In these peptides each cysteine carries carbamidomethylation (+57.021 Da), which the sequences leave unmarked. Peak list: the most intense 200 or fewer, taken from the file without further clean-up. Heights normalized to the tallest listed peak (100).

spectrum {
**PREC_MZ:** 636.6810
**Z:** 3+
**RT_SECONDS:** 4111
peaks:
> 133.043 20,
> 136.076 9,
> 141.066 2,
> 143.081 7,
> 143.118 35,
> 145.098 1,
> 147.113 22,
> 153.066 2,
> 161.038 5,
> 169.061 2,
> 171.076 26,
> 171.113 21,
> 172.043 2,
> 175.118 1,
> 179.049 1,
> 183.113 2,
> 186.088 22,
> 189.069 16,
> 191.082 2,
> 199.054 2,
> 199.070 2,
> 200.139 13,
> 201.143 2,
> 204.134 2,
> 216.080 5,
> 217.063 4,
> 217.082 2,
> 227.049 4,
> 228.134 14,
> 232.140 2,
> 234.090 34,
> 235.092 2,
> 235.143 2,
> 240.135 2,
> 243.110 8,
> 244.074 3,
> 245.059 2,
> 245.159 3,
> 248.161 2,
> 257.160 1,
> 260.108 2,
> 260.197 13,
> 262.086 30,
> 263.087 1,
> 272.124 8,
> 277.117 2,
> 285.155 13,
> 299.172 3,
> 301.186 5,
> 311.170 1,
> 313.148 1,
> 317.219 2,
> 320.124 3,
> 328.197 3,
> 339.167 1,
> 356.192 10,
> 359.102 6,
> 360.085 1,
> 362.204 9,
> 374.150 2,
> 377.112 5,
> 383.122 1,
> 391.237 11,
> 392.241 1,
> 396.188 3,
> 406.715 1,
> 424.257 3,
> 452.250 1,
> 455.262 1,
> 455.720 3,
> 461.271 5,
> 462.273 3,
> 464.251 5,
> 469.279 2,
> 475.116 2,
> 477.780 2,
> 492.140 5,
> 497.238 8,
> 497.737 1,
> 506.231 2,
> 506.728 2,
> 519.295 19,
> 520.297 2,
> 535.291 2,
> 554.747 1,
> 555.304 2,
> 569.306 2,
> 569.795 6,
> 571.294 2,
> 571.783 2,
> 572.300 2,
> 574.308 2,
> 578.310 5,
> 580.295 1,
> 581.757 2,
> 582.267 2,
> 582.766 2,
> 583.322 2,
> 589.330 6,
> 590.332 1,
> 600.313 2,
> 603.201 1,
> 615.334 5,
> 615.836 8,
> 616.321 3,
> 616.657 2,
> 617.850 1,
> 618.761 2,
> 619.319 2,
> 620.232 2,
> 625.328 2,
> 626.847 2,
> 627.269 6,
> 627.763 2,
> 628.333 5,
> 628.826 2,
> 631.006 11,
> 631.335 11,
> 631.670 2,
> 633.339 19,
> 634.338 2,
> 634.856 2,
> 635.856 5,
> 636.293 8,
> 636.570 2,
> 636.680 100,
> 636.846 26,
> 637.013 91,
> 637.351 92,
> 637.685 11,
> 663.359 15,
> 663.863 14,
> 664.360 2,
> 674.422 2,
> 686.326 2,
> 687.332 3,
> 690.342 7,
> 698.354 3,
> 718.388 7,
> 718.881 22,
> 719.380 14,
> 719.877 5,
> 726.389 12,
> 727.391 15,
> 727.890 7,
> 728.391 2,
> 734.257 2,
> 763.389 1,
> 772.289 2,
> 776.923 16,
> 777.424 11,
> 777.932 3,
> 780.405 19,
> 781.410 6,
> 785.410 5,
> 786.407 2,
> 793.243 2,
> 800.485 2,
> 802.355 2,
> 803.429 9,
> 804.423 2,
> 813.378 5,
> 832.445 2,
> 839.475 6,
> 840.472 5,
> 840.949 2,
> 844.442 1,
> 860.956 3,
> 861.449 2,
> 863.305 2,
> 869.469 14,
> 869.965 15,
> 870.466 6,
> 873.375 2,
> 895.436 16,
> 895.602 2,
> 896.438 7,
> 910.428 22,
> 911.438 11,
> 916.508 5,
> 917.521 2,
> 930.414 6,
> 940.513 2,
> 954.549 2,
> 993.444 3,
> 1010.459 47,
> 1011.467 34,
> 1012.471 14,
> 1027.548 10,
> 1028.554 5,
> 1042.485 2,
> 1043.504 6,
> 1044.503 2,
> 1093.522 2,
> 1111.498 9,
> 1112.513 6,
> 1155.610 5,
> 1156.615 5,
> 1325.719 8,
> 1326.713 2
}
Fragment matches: y1 +K = 147.113; y2 +T = 248.161; y4 +GG = 362.204; y5 +V = 461.271; y6 +Q = 589.330; y7 +H = 726.389; y8 +L = 839.475; y9 +T = 940.513; y10 +S = 1027.548; y11 +Q = 1155.610; y11^2 = 578.310; y12^2 +L = 634.856; y13 +G = 1325.719; y13^2 = 663.359; y14^2 +Q = 727.391; y15^2 +V = 776.923; y16^2 +Q = 840.949; y17^2 +G = 869.469; b2 +AV = 171.113; b3 +G = 228.134; b4 +Q = 356.192; b5 +V = 455.262; b6 +Q = 583.322; y11-H2O^2 = 569.306; y11-NH3^2 = 569.795; y14-H2O^2 = 718.388; y14-NH3^2 = 718.881; y16-NH3^2 = 832.445; y17-NH3^2 = 860.956; b4-NH3 = 339.167; a2 = 143.118; a3 = 200.139; a4 = 328.197; parent-NH3^3 = 631.006; parent^3 = 636.680; int(VGQ) = 285.155; int(QGL) = 299.172; a3 isotope = 201.143; y5 isotope = 462.273; y6 isotope = 590.332; parent-NH3^3 isotope = 631.335; parent-NH3^3 2nd isotope = 631.670; parent^3 isotope = 637.013; parent^3 2nd isotope = 637.351; parent^3 3rd isotope = 637.685; y13^2 isotope = 663.863; y13^2 2nd isotope = 664.360; y14-NH3^2 isotope = 719.380; y14-NH3^2 2nd isotope = 719.877; y14^2 isotope = 727.890; y14^2 2nd isotope = 728.391; y15^2 isotope = 777.424; y15^2 2nd isotope = 777.932; y8 isotope = 840.472; y17^2 isotope = 869.965; y17^2 2nd isotope = 870.466; y10 isotope = 1028.554; y11 isotope = 1156.615; y13 isotope = 1326.713
Shortlist: {"AVGQVQGLQSTLHQVGGTK": 0.99}
Theoretical neutral mass: 1907.0225 Da
Intensity explained: 49%
Cleavages seen: 16 of 18
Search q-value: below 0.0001
Species: Nematostella vectensis
Measured neutral mass: 1907.021 Da
Order not shown by the fragments: A1-V2
Probably mixed in: AGNLLLASDGNVK, charge 2, m/z 636.35; its peaks: b3 = 243.110; b5 = 469.279; y7 = 690.342; y8 = 803.429; y9 = 916.508

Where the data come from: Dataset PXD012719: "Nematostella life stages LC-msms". Species of origin: Nematostella vectensis. The enzyme used for digestion was trypsin. Instrument and fragmentation method: Q Exactive, HCD.